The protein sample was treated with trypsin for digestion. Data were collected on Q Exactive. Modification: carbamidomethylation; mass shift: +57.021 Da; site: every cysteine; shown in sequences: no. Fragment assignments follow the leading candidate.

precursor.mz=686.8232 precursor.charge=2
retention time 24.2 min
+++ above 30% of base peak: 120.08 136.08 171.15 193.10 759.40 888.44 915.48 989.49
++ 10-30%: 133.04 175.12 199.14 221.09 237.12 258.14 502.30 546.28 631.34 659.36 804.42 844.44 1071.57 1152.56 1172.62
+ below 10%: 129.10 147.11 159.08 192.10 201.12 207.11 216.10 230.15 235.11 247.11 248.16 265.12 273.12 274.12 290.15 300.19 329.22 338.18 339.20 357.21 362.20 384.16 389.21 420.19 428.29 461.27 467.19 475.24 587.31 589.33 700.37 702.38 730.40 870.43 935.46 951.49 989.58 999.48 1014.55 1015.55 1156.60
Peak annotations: [(175.12, "y1"), (290.15, "y2"), (389.21, "y3"), (502.30, "y4"), (631.34, "y5"), (702.38, "y6"), (759.40, "y7"), (888.44, "y8"), (989.49, "y9"), (1152.56, "y10"), (221.09, "b2"), (384.16, "b3"), (273.12, "y2-NH3"), (870.43, "y8-H2O"), (467.19, "b4-H2O"), (193.10, "a2"), (237.12, "internal YT-CO"), (247.11, "internal YT-H2O"), (265.12, "internal YT"), (136.08, "immonium Y")]
Peptide call: GYYTEGAELVDR
Confidence: 0.99
Competing matches: -
Chemical formula: C60H89N15O22
Calculated mass: 1371.6307 Da
Precursor error: +0.9 ppm
Intensity explained: 50%
Backbone bonds with an ion: 10 of 11
Neutral mass: 1371.632 Da
Order taken from the database: G1-Y2
Looks chimeric with: FSGELNNEGCFSQQVNTK (3+), giving y1 147.11, b2 235.11, y2 248.16, y3 362.20, y4 461.27, y5 589.33, y7 804.42, y8 951.49